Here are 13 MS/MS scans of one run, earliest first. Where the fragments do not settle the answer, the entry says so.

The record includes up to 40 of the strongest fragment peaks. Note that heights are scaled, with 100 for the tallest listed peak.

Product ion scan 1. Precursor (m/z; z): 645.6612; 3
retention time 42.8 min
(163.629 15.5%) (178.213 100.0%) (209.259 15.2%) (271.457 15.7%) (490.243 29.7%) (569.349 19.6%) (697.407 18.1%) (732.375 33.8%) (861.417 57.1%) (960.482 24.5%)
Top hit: K(+114.04)ALAAAGYDVEK(+114.04)NNSR
Confidence: speculative
Other contenders: none
Assigned peaks:
ion	m/z
y4	490.243
y5	732.375
y6	861.417
y7	960.482
b5	569.349
b7	697.407

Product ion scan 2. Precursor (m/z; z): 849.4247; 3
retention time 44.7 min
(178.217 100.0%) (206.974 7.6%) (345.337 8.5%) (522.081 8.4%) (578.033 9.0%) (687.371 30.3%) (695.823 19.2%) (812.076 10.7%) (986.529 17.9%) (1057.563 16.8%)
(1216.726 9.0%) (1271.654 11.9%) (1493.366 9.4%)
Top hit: KESK(+114.04)EEETSIDVAGK(+114.04)PNEVTK
Confidence: speculative
Other contenders: K(+114.04)ESKEEETSIDVAGK(+114.04)PNEVTK (speculative)
Positional isomers that this scan does not fully resolve.
Assigned peaks, taking the likeliest candidate:
ion	m/z
y6	687.371
y8	986.529
y9	1057.563
y11	1271.654
b11++	695.823

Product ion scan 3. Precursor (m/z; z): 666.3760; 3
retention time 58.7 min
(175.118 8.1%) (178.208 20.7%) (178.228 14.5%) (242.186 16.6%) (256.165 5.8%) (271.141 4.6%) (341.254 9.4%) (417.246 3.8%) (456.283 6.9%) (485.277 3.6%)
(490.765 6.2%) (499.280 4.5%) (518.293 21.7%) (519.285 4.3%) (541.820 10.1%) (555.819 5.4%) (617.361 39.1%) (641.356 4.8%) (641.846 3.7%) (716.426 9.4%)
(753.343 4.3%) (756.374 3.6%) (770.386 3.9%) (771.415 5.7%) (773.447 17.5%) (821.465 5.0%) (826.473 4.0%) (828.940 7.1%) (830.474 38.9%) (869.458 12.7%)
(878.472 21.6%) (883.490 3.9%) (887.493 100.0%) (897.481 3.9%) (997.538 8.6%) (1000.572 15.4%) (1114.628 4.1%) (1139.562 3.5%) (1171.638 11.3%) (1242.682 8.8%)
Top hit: IKVN(+0.98)GK(+114.04)AGNLGGGVVTIER
Confidence: good
Other contenders: none
Assigned peaks:
ion	m/z
y1	175.118
y3	417.246
y4	518.293
y5	617.361
y6	716.426
y7	773.447
y8	830.474
y9	887.493
y10	1000.572
y11	1114.628
y12	1171.638
y13	1242.682
y15++	771.415
y16++	828.940
y17++	878.472
b2	242.186
b3	341.254
b4	456.283
b7	826.473
b8	883.490
b9	997.538
b9++	499.280
b10++	555.819
b13++	641.356
y17-H2O++	869.458
b9-NH3++	490.765
internal GVV	256.165
internal GGGV	271.141

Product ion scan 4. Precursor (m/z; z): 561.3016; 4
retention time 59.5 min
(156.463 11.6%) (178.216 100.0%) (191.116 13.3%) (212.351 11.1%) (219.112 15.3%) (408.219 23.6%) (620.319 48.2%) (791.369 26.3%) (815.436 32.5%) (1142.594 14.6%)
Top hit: FASASIK(+114.04)IAPPETPDSK(+114.04)VR
Confidence: speculative
Other contenders: none
Assigned peaks:
ion	m/z
y6	815.436
y6++	408.219
y10++	620.319
b2	219.112
a2	191.116

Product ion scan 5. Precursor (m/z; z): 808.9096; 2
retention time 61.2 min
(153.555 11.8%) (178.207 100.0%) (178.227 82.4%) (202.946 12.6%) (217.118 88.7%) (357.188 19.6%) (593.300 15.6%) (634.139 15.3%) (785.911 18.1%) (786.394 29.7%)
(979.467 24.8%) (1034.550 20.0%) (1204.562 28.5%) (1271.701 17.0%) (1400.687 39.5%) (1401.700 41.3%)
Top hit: GGK(+114.04)PEPPAMPQPVPT
Confidence: good
Other contenders: none
Assigned peaks:
ion	m/z
y2	217.118
y10	1034.550
b3	357.188
b9	979.467
b11	1204.562
b13	1400.687
b13 isotope	1401.700

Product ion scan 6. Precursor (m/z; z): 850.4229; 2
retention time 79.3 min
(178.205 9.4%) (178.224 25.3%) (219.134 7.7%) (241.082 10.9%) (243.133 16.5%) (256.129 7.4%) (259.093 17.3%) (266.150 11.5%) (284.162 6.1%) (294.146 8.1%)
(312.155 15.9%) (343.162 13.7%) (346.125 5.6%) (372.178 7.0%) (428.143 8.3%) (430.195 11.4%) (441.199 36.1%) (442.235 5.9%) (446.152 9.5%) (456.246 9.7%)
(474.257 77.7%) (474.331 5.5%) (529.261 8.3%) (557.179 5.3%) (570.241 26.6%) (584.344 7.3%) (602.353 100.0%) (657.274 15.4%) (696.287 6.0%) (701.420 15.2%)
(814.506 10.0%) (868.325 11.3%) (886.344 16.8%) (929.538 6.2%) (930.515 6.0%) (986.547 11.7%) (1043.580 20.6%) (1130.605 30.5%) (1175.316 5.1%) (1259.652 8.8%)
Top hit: K(+114.04)VTLSALDTSESSFT
Confidence: tentative
Other contenders: none
Assigned peaks:
ion	m/z
y4	441.199
y5	570.241
y6	657.274
b9	1043.580
b10	1130.605
b11	1259.652

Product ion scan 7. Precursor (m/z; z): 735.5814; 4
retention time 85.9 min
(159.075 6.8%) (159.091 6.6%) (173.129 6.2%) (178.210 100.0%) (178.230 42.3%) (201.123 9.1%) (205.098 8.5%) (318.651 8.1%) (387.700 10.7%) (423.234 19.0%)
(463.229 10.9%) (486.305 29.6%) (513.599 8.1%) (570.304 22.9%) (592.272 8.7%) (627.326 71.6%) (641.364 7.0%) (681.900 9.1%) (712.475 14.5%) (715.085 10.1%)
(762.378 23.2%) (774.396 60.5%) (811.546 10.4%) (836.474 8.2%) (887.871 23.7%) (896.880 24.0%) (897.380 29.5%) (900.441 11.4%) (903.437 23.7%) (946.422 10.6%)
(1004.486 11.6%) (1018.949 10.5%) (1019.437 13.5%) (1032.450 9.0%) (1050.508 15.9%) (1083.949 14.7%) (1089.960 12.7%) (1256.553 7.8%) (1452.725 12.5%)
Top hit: YGK(+114.04)EGLN(+0.98)GGGGGGSHFDSPFEFGFTFR
Confidence: good
Other contenders: none
Assigned peaks:
ion	m/z
y3	423.234
y4	570.304
y5	627.326
y6	774.396
y6++	387.700
y7	903.437
y8	1050.508
y17++	946.422
b3	463.229
b4	592.272
b6	762.378
b18++	896.880
b20++	1018.949
b18-H2O++	887.871
internal FG	205.098
b18++ isotope	897.380

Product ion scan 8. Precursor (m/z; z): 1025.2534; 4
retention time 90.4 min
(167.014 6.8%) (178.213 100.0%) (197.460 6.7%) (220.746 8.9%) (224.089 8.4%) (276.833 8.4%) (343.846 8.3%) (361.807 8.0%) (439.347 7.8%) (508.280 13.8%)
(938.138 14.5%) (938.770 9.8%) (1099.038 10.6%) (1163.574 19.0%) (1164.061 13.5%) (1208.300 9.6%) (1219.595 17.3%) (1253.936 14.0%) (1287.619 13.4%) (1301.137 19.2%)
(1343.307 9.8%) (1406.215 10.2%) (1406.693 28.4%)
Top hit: VLQN(+0.98)GGDKLETMPLYLEDDIRPDIK(+114.04)DDIYDPTYK
Confidence: tentative
Other contenders: none
Assigned peaks:
ion	m/z
y4	508.280
y19++	1219.595
y20++	1301.137
y22++	1406.215
b12	1287.619

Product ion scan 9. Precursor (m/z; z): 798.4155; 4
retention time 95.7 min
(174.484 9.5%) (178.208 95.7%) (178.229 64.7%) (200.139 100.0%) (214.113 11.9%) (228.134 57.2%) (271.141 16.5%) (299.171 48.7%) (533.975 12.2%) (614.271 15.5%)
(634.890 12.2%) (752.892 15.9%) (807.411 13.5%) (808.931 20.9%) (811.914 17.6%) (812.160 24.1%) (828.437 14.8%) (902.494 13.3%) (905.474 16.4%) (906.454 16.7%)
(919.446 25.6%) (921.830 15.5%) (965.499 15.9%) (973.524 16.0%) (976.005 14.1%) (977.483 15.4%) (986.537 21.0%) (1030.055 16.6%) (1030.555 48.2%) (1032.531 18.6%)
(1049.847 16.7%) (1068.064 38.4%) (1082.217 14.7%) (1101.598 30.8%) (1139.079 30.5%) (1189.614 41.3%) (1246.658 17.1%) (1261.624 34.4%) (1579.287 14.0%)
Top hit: unknown

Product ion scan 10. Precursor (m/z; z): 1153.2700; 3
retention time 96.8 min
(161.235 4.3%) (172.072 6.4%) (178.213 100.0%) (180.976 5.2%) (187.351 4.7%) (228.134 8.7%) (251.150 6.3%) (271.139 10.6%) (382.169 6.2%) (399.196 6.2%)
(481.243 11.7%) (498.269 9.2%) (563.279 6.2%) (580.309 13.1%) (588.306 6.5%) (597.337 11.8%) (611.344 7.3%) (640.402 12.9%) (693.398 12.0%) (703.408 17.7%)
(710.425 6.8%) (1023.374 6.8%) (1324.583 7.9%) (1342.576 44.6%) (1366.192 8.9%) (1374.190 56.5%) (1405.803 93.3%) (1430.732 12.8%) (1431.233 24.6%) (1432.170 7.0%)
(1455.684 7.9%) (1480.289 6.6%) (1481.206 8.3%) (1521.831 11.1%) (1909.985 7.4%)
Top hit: unassigned

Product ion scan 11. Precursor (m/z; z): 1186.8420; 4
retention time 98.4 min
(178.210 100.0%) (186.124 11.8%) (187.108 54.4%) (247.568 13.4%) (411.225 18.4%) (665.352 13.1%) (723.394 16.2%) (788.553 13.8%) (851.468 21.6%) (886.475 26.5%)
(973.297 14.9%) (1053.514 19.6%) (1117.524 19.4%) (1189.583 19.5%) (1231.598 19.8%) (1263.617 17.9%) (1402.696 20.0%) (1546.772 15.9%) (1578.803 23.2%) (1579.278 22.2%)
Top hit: VSFFQPDDEVVGILPLDSEDPGLC(+57.02)EVVRVHEHYLVHK(+114.04)PEK via the M+2 peak
Confidence: speculative
Other contenders: VSFFQ(+0.98)PDDEVVGILPLDSEDPGLC(+57.02)EVVRVHEHYLVHK(+114.04)PEK via the M+1 peak (speculative)
Deamidation and a 13C precursor both add about 1 Da.
Assigned peaks, taking the likeliest candidate:
ion	m/z
y6	851.468
b2	187.108
b14	1546.772

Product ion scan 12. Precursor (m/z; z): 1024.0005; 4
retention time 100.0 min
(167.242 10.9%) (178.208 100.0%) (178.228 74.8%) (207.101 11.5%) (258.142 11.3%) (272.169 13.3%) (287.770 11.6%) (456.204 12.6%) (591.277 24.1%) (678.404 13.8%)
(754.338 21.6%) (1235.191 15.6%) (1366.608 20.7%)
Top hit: LK(+114.04)DINKVAEDLESEGLMAEEVQAVQQQEVYGMMPR via the M+1 peak
Confidence: speculative
Other contenders: LKDINK(+114.04)VAEDLESEGLMAEEVQAVQQQEVYGMMPR via the M+1 peak (speculative)
Positional isomers that this scan does not fully resolve.
Assigned peaks, taking the likeliest candidate:
ion	m/z
y2	272.169
y5	591.277
y6	754.338
y11	1366.608

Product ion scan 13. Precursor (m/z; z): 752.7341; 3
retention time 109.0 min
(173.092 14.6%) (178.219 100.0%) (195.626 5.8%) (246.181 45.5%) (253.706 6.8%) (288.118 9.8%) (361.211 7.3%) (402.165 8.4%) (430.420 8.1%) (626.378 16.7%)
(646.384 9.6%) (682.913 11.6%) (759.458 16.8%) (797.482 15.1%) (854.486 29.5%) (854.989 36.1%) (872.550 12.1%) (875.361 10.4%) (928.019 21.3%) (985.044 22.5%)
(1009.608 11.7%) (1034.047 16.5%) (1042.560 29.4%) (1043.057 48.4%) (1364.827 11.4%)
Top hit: TADNFN(+0.98)DILK(+114.04)HLLTLADVK
Confidence: good
Other contenders: none
Assigned peaks:
ion	m/z
y2	246.181
y3	361.211
y6	646.384
y7	759.458
y8	872.550
y9	1009.608
y10++	626.378
y11	1364.827
y11++	682.913
y14++	854.486
y15++	928.019
y16++	985.044
y17++	1042.560
b2	173.092
b3	288.118
b4	402.165
y17-NH3++	1034.047
y14++ isotope	854.989
y17++ isotope	1043.057

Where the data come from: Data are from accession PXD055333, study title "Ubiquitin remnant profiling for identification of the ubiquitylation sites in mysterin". The sample comes from Homo sapiens. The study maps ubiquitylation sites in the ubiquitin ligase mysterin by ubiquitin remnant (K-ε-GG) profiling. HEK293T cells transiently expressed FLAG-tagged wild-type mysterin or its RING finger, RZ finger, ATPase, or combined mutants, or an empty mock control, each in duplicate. Sample conditions: strain: HEK293T; material: cells; genotype: mysterin wild type overexpression; extract: K-ε-GG ubiquitin remnant peptide enrichment. Protease: trypsin. Instrument: Orbitrap Fusion Lumos (fragmentation by HCD).